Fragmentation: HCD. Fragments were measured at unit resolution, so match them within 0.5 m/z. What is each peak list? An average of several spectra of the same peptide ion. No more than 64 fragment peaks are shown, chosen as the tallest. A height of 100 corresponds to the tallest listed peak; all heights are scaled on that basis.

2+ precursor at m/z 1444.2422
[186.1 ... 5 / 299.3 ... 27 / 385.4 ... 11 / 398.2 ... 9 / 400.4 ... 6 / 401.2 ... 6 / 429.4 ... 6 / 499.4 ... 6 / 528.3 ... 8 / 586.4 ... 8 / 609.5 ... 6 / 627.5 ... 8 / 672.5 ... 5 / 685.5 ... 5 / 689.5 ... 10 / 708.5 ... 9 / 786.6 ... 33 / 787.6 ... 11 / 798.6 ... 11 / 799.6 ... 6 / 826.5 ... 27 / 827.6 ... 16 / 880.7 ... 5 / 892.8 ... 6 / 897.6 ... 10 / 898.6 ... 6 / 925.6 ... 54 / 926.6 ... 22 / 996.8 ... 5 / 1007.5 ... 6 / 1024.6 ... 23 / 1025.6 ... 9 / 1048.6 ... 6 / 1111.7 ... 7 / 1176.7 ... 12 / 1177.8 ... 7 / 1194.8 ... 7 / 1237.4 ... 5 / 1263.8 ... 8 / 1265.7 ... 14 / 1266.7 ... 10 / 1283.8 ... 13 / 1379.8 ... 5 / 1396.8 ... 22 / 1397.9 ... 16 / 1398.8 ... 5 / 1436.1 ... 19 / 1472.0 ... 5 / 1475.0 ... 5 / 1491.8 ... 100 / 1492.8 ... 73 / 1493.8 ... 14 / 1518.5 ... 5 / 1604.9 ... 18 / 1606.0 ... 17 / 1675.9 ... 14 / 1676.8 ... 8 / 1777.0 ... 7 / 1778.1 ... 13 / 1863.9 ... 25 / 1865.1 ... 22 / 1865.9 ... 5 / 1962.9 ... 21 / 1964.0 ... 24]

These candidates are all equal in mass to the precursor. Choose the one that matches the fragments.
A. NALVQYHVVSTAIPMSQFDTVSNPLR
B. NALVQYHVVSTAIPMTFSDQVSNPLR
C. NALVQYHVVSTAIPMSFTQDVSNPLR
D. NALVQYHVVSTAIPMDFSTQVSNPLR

Choose A, NALVQYHVVSTAIPMSQFDTVSNPLR. b and y ion matches: 26 for A, 23 for B, 24 for C and 23 for D.

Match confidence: high
Annotated peaks:
b2: 186.1
b3: 299.3
y3: 385.4
b4: 398.2
y4: 499.4
y5: 586.4
b6-NH3: 672.5
y6: 685.5
b6: 689.5
y7: 786.6
y7 13C: 787.6
a7: 798.6
b7: 826.5
b7 13C: 827.6
a8: 897.6
b8: 925.6
b8 13C: 926.6
b9-NH3: 1007.5
b9: 1024.6
b9 13C: 1025.6
y9: 1048.6
b10: 1111.7
y10: 1176.7
y10 13C: 1177.8
b11-H2O: 1194.8
y11: 1263.8
b12-H2O: 1265.7
b12: 1283.8
b13-NH3: 1379.8
b13: 1396.8
b13 13C: 1397.9
y13: 1491.8
y13 13C: 1492.8
y14: 1604.9
y14 13C: 1606.0
y15: 1675.9
y15 13C: 1676.8
y16: 1777.0
y17: 1863.9
y17 13C: 1865.1
y18: 1962.9
y18 13C: 1964.0